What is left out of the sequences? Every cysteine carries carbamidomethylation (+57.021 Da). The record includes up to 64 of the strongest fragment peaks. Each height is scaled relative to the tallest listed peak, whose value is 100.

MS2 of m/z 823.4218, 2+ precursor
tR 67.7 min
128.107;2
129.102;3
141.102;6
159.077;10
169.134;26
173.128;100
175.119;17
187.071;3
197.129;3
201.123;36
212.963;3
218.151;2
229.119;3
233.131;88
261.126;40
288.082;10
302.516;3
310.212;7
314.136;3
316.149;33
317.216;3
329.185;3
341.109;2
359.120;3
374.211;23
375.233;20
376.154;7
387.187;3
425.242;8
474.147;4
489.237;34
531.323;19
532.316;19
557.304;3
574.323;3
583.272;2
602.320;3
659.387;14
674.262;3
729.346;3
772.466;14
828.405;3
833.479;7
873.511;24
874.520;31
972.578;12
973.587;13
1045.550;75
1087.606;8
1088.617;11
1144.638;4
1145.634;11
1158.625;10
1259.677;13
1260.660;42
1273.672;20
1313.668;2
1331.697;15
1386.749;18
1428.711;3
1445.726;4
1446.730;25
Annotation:
y1: 175.12
y3: 375.23
y5: 531.32
y6: 659.39
y7: 772.47
y8: 873.51
y9: 972.58
y10: 1087.61
y11: 1144.64
y12: 1259.68
y14: 1445.73
b2: 201.12
b3: 316.15
b4: 387.19
b7: 674.26
y13-NH3: 1313.67
y14-NH3: 1428.71
a2: 173.13
int. N(deam)GD: 288.08
int. DAN(deam)G: 359.12
y9 iso1: 973.59
y10 iso1: 1088.62
Call: SIDAN(deam)GDVTLQGVSLR
Reliability: 99%
Calculated mass: 1644.8319 Da
Precursor error: -1.7 ppm
Share of listed intensity explained: 39%
Precursor neutral mass: 1644.829 Da

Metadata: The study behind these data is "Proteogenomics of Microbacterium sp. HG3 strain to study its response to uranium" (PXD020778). The material is from Microbacterium sp. The sample: strain: HG3. Proteins were proteolysed with trypsin. Instrument for these spectra: Q Exactive HF.